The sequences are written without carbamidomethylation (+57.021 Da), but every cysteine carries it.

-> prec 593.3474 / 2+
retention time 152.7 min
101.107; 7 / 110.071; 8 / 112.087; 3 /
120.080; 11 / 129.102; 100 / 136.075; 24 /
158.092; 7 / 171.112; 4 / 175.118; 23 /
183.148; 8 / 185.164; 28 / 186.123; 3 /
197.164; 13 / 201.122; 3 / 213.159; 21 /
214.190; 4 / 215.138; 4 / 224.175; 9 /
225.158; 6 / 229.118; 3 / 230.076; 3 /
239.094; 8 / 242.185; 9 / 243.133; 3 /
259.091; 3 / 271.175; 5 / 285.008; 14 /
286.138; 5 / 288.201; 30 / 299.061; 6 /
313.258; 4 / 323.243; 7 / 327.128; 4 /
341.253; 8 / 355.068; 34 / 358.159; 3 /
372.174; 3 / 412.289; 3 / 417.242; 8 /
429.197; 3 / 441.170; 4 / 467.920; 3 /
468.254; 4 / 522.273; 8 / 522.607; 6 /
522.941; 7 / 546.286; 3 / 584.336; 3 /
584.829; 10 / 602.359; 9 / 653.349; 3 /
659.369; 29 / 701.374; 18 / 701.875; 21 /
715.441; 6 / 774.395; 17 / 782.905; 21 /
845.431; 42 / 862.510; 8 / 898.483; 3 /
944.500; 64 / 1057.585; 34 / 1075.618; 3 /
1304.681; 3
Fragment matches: 175.118 -> y1 +R, 288.201 -> y2 +L, 417.242 -> y3 +E, 546.286 -> y4 +E, 659.369 -> y5 +L, 774.395 -> y6 +D, 845.431 -> y7 +A, 944.500 -> y8 +V, 1057.585 -> y9 +L, 242.185 -> b2 +KL, 341.253 -> b3 +V, 412.289 -> b4 +A, 898.483 -> b8, 158.092 -> y1-NH3, 271.175 -> y2-NH3, 224.175 -> b2-H2O, 225.158 -> b2-NH3, 323.243 -> b3-H2O, 101.107 -> a1, 214.190 -> a2, 313.258 -> a3, 584.336 -> p-H2O^2, 584.829 -> p-NH3^2, 171.112 -> internal VA, 185.164 -> internal LV-CO, 201.122 -> internal DL-CO, 213.159 -> internal LV, 215.138 -> internal LE-CO, 229.118 -> internal DL, 243.133 -> internal LE, 259.091 -> internal EE, 286.138 -> internal VAD, 358.159 -> internal DLE, 372.174 -> internal LEE, 429.197 -> internal ADLE, 112.087 -> immonium R-NH3
Suggested sequence: KLVADLEELR, confident, 99%
Modified residues: none
Elemental formula: C52H92N14O17
Monoisotopic mass: 1184.6765 Da
Backbone bonds with an ion: 9 of 9
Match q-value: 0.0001
Protein: BMA-IFB-1, isoform b (bma-ifb-1, A0A0J9XVJ6)
Residues: 110-119
Protein's organism: Brugia malayi
Precursor neutral mass: 1184.680 Da
Order not fixed by the main ion series: none

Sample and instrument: Taxonomy: Brugia malayi. Protease used: trypsin. MS instrument: Q Exactive.